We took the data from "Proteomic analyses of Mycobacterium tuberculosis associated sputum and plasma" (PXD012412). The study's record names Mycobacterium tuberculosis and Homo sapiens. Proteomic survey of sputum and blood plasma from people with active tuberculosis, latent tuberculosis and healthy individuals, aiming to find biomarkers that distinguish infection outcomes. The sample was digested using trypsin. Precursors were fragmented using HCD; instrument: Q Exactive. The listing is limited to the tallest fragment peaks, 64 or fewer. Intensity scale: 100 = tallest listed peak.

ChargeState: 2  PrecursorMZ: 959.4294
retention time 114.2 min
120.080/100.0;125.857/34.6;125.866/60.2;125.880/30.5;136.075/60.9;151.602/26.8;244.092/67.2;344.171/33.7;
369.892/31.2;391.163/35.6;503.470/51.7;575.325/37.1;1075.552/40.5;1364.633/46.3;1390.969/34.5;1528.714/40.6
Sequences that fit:
  DAGFYWCLTNGDTLWR	0.90
Mods: none | Formula: C88H120N22O25S | Intensity explained: 58% | Bond coverage: 5 of 15 | Protein match: Polymeric immunoglobulin receptor (PIGR, P01833) | Protein positions: 435-450 | Observed mass: 1916.844 Da | Residues the ladder does not order: D1-G3, W6-C7, L8-D12, T13-R16
Peak assignments: Imm-F 120.080; Imm-Y 136.075; b3 244.092; y2-NH3 344.171; b4 391.163; y4 575.325; y9 1075.552; y11 1364.633